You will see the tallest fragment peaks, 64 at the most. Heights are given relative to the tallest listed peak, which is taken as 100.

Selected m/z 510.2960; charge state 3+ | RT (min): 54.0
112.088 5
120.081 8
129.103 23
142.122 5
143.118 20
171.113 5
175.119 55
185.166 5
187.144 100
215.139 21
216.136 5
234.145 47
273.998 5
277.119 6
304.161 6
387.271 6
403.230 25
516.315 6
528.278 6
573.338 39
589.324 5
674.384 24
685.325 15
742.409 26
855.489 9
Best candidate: TIIREELTGIVER
Confidence: secure, 99%
Modifications: none | Theoretical neutral mass: 1527.8621 Da | Matched intensity: 73% | Bond coverage: 8 of 12 | Order not fixed by the main ion series: T1-I2, I3-E6
Assigned peaks: {"y1": 175.119, "y2": 304.161, "y3": 403.230, "y4": 516.315, "y5": 573.338, "y6": 674.384, "b2": 215.139, "b6": 742.409, "b7": 855.489, "a2": 187.144, "int GI-CO": 143.118, "int GI": 171.113, "int IREE": 528.278, "imm R-NH3": 112.088}

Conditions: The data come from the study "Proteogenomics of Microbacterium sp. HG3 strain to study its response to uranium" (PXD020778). Sample from Microbacterium sp. Sample conditions: strain: HG3. Digestion enzyme: trypsin. Instrument used: Q Exactive HF.